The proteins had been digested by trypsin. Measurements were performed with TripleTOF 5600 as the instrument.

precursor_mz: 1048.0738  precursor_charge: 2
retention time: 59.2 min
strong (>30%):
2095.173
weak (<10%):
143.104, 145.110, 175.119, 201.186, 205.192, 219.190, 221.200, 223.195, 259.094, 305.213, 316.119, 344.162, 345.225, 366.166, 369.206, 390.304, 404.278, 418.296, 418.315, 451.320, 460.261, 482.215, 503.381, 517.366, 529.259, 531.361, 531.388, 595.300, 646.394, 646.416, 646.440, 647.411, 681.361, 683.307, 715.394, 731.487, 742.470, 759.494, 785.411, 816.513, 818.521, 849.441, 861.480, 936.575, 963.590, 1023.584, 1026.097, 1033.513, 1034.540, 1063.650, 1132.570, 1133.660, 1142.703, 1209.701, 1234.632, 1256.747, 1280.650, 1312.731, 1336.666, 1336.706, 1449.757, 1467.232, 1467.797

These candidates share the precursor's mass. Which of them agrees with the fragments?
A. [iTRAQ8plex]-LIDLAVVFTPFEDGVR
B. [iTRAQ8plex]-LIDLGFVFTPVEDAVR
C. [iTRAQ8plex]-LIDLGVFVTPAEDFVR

Answer: B
Matches among the b and y ions: 7 for A, 14 for B and 9 for C.

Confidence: very high, 99%
Interpreted peaks:
mz,ion
2095.173,prec
418.296,b_1
1449.757,y_13
759.494,b_4
531.388,b_2
1336.706,y_12
963.590,b_6
345.225,y_3
785.411,y_7
816.513,b_5
305.213,tag ion
646.416,b_3
175.119,y_1
390.304,a_1
1033.513,y_9
1209.701,b_8
503.381,a_2
460.261,y_4